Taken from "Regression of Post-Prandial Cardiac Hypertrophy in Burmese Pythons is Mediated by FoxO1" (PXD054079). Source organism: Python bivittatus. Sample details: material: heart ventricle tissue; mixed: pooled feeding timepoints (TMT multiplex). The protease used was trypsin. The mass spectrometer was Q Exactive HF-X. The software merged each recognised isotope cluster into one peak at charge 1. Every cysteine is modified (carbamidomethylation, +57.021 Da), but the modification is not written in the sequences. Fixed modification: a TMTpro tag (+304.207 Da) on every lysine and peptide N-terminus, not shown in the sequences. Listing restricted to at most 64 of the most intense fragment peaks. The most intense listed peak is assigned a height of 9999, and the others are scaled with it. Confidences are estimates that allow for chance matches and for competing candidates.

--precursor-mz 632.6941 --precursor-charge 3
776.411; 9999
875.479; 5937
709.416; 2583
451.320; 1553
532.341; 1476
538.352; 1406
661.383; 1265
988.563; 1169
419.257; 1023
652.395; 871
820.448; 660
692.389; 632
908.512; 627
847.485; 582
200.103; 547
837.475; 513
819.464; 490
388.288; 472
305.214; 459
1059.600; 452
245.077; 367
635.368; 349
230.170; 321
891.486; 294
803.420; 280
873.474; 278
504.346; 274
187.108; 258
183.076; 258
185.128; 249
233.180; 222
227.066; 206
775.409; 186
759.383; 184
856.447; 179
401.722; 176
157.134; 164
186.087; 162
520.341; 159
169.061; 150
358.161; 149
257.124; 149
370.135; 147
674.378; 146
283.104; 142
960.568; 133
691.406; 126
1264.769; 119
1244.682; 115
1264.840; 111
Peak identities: {"y1 +K": 451.320, "y2 +S": 538.352, "y3 +N": 652.395, "y4 +G": 709.416, "y5 +Q": 837.475, "y6 +A": 908.512, "b1 +N": 419.257, "b2 +I": 532.341, "b3 +E": 661.383, "b4 +D": 776.411, "b5 +V": 875.479, "b6 +I": 988.563, "b7 +A": 1059.600, "b9 +QG": 1244.682, "y2-H2O": 520.341, "y3-NH3": 635.368, "y4-H2O": 691.406, "y4-NH3": 692.389, "y5-H2O": 819.464, "y5-NH3": 820.448, "y6-NH3": 891.486, "b4-NH3": 759.383, "a2": 504.346, "a5": 847.485, "a6": 960.568, "internal-IA-CO": 157.134, "internal-IA": 185.128, "internal-QG": 186.087, "internal-AQ": 200.103, "internal-ED-H2O": 227.066, "internal-ED": 245.077, "internal-AQG": 257.124, "internal-IED": 358.161, "cleaved tag": 305.214}
Candidate: NIEDVIAQGNSK (99%)
Chemical formula: C69[13C]14H140N18[15N]4O27
Explained intensity: 91%
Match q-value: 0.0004
Taxon: Python bivittatus
Stretches of unproven order: none